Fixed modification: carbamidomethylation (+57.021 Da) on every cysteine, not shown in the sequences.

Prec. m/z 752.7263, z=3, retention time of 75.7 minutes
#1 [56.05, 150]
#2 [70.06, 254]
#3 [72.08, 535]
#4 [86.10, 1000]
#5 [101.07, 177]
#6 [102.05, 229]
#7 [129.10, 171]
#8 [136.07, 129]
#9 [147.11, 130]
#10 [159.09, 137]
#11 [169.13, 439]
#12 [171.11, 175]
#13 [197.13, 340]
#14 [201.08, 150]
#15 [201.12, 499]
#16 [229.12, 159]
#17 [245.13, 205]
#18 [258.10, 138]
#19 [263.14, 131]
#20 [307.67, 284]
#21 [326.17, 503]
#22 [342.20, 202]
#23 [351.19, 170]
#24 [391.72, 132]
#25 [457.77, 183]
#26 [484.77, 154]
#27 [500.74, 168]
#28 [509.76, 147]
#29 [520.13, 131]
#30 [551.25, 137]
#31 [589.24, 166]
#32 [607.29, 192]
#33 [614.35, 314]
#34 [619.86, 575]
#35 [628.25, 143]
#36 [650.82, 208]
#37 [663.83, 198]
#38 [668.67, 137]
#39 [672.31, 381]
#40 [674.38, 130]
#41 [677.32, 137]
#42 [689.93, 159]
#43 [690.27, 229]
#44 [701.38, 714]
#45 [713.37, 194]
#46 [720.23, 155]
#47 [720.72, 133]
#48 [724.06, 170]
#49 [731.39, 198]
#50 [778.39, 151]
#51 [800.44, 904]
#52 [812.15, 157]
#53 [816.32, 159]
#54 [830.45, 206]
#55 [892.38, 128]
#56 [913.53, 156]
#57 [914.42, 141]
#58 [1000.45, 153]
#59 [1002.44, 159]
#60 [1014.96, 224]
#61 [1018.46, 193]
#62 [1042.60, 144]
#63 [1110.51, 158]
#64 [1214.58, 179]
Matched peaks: y1 +K = 147.11 | y6 = 614.35 | y7 +S = 701.38 | y7(2+) = 351.19 | y8 +V = 800.44 | y9 +L = 913.53 | b11 = 1018.46 | b13 +PV = 1214.58 | y1-H2O = 129.10 | y8-H2O(2+) = 391.72 | b11-H2O = 1000.45 | int(PVE) = 326.17 | int(VEL) = 342.20 | imm(P) = 70.06 | imm(V) = 72.08 | imm(L/I) = 86.10 | imm(E) = 102.05
Candidate: ALGSSEDSGTLPVELVSPAGELK
Confidence: 0.90
Lower-ranked matches: none found
Calculated monoisotopic mass: 2255.1533 Da | Precursor error: +1.7 ppm | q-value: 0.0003 | Order not fixed by the main ion series: A1-L11, P12-V13, P18-L22

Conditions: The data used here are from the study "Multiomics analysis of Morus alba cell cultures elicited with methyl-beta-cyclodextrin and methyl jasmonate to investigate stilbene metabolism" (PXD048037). Source species: Morus alba. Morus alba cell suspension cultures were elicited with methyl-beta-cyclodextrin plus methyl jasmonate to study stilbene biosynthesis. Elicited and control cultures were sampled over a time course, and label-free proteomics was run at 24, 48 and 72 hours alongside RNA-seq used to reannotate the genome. Recorded for this sample: material: suspension culture cells; extract: total protein, phenol extraction, tryptic digest. The protein sample was treated with trypsin for digestion. Acquisition details: instrument 6550 iFunnel Q-TOF LC/MS, fragmentation CID.